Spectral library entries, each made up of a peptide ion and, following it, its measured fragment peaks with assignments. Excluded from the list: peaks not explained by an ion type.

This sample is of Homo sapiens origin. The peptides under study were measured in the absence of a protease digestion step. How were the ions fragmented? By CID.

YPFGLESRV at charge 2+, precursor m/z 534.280
205.097 / 18 (int(FG)), 217.133 / 45 (int(PF-28)), 233.128 / 155 (a2),
245.128 / 43 (int(PF)), 261.123 / 141 (b2), 274.187 / 13 (y2),
302.150 / 19 (int(PFG)), 302.176 / 15 (y5^2+), 318.181 / 19 (int(FGL)),
361.219 / 233 (y3), 380.195 / 11 (a3), 390.180 / 11 (b3-18),
404.221 / 171 (y7^2+), 408.191 / 126 (b3), 415.233 / 26 (int(PFGL)),
437.218 / 18 (a4), 443.741 / 25 (y8-18^2+), 452.747 / 999 (y8^2+),
465.214 / 39 (b4), 472.252 / 12 (y4-18), 475.739 / 182 (b8^2+),
490.261 / 301 (y4), 544.277 / 13 (int(PFGLE)), 550.303 / 49 (a5),
578.296 / 68 (b5), 603.345 / 169 (y5), 660.367 / 716 (y6),
707.339 / 105 (b6), 807.435 / 733 (y7), 904.489 / 92 (y8)
Posterior probability: 99%

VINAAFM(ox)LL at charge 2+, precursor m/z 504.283
158.092 / 33 (int(NA-28)), 185.165 / 49 (a2), 186.087 / 52 (int(NA)),
213.159 / 66 (b2), 228.134 / 22 (int(IN)), 233.131 / 21 (int(M(ox)L-28)),
245.185 / 207 (y2), 261.126 / 52 (int(M(ox)L)), 295.110 / 23 (int(FM(ox))),
299.171 / 20 (int(INA)), 327.202 / 110 (b3), 370.244 / 23 (a4),
381.213 / 23 (b4-17), 392.220 / 999 (y3), 398.239 / 179 (b4),
408.193 / 27 (int(FM(ox)L)), 451.268 / 23 (b5-18), 452.249 / 101 (b5-17),
469.276 / 605 (b5), 472.282 / 71 (parent-64^2+), 539.289 / 859 (y4),
599.317 / 136 (b6-17), 610.325 / 150 (y5), 616.344 / 886 (b6),
681.363 / 128 (y6), 746.350 / 100 (b7-17), 763.379 / 407 (b7),
795.404 / 161 (y7), 859.437 / 118 (b8-17), 876.463 / 681 (b8)
Posterior probability: 99%